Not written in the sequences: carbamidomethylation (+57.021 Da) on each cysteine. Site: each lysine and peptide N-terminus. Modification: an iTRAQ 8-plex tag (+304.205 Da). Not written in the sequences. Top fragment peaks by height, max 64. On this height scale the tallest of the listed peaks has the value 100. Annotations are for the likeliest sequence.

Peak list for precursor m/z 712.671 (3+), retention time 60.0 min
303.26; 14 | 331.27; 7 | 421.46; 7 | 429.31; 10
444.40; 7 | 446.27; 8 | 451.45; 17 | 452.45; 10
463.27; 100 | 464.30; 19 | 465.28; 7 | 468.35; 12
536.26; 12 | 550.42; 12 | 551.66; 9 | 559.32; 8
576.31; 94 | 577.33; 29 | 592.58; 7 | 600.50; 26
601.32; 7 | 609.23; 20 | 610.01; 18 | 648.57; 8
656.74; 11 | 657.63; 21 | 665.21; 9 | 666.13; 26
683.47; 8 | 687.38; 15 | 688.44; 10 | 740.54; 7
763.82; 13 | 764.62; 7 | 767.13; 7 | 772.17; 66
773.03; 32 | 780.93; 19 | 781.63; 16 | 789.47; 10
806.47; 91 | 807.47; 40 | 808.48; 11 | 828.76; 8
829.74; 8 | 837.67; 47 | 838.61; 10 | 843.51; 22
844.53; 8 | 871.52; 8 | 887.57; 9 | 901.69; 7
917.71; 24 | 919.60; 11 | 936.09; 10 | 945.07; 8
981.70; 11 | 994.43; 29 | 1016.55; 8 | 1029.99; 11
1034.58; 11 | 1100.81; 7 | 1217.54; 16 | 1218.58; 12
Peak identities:
m/z 303.26: y2
m/z 463.27: y3
m/z 576.31: y4
m/z 806.47: y6
m/z 919.60: y7
m/z 1034.58: y8
m/z 468.35: b1
m/z 683.47: b3
m/z 740.54: b4
m/z 887.57: b5
m/z 444.40: b5++
m/z 1217.54: b9
m/z 666.13: b10++
m/z 780.93: b12++
m/z 837.67: b13++
m/z 917.71: b14++
m/z 981.70: b15++
m/z 446.27: y3-NH3
m/z 559.32: y4-NH3
m/z 687.38: y5-H2O
m/z 789.47: y6-NH3
m/z 1016.55: y8-H2O
m/z 600.50: b9-H2O++
m/z 772.17: b12-H2O++
m/z 464.30: y3 isotope
m/z 577.33: y4 isotope
m/z 807.47: y6 isotope
m/z 1218.58: b9 isotope
Leading candidate: M[Dioxidation]TNGFSGADLTEICQR
Estimated probability: 85%
Calculated monoisotopic mass: 2134.9930 Da
Share of listed intensity explained: 64%
Protein match: Transitional endoplasmic reticulum ATPase (Vcp, P46462)
Position in protein: 678-693

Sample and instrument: The analysed material came from Rattus rattus. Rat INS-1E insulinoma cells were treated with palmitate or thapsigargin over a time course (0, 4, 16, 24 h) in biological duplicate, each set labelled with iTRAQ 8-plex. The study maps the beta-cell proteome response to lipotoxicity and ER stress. Protein cleavage by trypsin. The mass spectrometer used was LTQ Orbitrap Velos, with CID as the fragmentation method. MS2 resolution: low (0.5 m/z tolerance).